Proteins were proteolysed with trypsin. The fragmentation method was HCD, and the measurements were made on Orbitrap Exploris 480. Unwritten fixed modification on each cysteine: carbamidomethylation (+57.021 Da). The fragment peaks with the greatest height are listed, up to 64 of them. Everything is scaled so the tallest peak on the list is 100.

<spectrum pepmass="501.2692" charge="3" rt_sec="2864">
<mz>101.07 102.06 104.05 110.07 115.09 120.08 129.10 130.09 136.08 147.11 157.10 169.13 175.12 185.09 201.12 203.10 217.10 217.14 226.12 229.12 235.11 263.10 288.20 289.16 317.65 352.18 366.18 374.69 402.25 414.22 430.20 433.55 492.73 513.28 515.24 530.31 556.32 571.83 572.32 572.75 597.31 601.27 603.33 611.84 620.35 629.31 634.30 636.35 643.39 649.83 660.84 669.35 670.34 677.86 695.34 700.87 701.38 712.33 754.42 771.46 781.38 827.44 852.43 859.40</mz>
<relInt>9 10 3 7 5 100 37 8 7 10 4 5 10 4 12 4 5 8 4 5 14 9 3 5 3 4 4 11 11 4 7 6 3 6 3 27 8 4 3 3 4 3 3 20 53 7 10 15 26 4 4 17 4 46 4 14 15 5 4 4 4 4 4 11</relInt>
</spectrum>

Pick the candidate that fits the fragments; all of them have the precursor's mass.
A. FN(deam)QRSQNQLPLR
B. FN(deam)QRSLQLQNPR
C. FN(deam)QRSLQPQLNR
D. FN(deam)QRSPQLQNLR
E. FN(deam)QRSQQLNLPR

Answer: D, FN(deam)QRSPQLQNLR. b and y ion matches: 8 for A, 7 for B, 10 for C, 15 for D and 7 for E.

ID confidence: near certain
Labelled peaks:
immonium F 120.08
y10^2 620.35
y11^2 677.86
y4 530.31
y5 643.39
y10-NH3^2 611.84
y11-NH3^2 669.35
a2 235.11
y3 402.25
b7 859.40
y1 175.12
b5 634.30
b2 263.10
immonium Q 101.07
y9^2 556.32
b7^2 430.20
y4-NH3 513.28
b6^2 366.18
int PQ 226.12
y6 771.46
int SP-CO 157.10
y6-NH3 754.42
int SP 185.09
b5^2 317.65
y2 288.20